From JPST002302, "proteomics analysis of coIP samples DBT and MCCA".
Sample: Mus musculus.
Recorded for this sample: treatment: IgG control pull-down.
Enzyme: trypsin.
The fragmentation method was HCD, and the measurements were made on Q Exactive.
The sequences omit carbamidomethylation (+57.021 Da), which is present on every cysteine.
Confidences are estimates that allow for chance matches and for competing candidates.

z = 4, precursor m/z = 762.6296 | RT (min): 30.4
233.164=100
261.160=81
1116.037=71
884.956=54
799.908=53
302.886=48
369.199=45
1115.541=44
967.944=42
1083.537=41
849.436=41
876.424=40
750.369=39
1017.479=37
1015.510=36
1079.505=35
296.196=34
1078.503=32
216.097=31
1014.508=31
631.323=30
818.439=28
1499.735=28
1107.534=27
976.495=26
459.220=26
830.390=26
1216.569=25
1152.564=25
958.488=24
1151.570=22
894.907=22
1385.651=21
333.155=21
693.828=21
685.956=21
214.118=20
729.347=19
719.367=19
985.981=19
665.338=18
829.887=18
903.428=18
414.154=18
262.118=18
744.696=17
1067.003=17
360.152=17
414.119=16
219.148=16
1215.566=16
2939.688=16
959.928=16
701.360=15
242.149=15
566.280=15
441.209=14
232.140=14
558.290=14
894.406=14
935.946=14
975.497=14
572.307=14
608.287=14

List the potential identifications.
#1 IFVGSSQVPVVFENTDLHSYVVM(ox)NHGR	very high

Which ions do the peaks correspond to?
y2 = 232.14 | a2 = 233.16 | b2 = 261.16 | internal VPV = 296.20 | internal GSSQ = 360.15 | y3 = 369.20 | y5-CH4SO = 566.28 | internal PVVFE = 572.31 | y10++ = 608.29 | b7-H2O = 701.36 | b7 = 719.37 | y6 = 729.35 | b8 = 818.44 | y14++ = 829.89 | y14++ iso1 = 830.39 | y15++ = 894.41 | y15++ iso1 = 894.91 | y16-CH4SO++ = 935.95 | y16++ = 967.94 | b18-H2O++ = 976.50 | y9-CH4SO = 1014.51 | y9-CH4SO iso1 = 1015.51 | y17++ = 1017.48 | y18++ = 1067.00 | y9 = 1078.50 | y9 iso1 = 1079.51 | y19-CH4SO++ = 1083.54 | y19++ = 1115.54 | y19++ iso1 = 1116.04 | b21-NH3++ = 1151.57 | y10 = 1215.57 | y25-NH3++ = 1385.65

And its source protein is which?
Nidogen-1 (Nid1, P10493), residues 440 to 466.

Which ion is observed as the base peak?
At m/z 233.164 the ion is a2, which denotes the first 2 residues (IF), charge 1+, minus CO.

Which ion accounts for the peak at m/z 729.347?
Assignment for m/z 729.347: y6, i.e. the last 6 residues (VMNHGR), charge 1+.

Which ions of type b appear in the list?
b2, b7 and b8.